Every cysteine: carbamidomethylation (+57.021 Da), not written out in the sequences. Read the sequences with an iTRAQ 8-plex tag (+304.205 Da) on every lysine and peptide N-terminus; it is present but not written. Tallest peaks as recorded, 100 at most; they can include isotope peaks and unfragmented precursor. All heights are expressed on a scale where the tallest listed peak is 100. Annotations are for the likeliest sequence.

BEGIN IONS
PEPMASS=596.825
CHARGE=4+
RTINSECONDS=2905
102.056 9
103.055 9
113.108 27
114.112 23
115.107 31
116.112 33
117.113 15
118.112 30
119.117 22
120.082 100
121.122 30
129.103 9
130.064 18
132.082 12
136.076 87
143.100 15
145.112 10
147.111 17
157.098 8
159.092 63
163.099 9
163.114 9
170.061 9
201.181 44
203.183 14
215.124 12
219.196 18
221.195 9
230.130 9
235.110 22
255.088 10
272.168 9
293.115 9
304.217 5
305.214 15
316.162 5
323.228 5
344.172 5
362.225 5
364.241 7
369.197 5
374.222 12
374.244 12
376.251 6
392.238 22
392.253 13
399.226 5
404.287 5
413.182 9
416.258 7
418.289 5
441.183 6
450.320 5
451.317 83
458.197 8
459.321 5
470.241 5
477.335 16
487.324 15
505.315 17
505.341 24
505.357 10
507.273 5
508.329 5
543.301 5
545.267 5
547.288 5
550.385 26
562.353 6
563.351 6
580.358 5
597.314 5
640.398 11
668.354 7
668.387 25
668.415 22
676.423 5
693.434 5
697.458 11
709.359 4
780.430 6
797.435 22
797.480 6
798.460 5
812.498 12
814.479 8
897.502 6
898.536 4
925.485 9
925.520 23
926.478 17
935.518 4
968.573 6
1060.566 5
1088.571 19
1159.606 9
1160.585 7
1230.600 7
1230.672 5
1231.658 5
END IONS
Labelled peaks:
102.056 immonium E
113.108 reporter
114.112 reporter
115.107 reporter
116.112 reporter
117.113 reporter
118.112 reporter
119.117 reporter
121.122 reporter
136.076 immonium Y
159.092 immonium W
305.214 cleaved tag
392.238 b1
451.317 y1
477.335 a2
487.324 b2-H2O
550.385 y2
640.398 a3
668.387 b3
697.458 y3
797.435 b4
812.498 y4
897.502 a5
925.485 b5
968.573 y6
1060.566 a6
1088.571 b6
1159.606 b7
Likeliest peptide: SLYEQYAAWGVDFVK
Assignment confidence: 0.99
Modifications: only the fixed ones; Theoretical neutral mass: 2383.2674 Da; Share of listed intensity explained: 47%; Backbone bonds with an ion: 11 of 14; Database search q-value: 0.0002

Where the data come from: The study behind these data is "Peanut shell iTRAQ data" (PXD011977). The analysed material came from Arachis hypogaea. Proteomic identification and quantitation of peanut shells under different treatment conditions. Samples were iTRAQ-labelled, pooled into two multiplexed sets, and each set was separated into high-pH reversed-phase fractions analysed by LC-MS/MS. Digestion enzyme: trypsin. The spectra were recorded on TripleTOF 5600.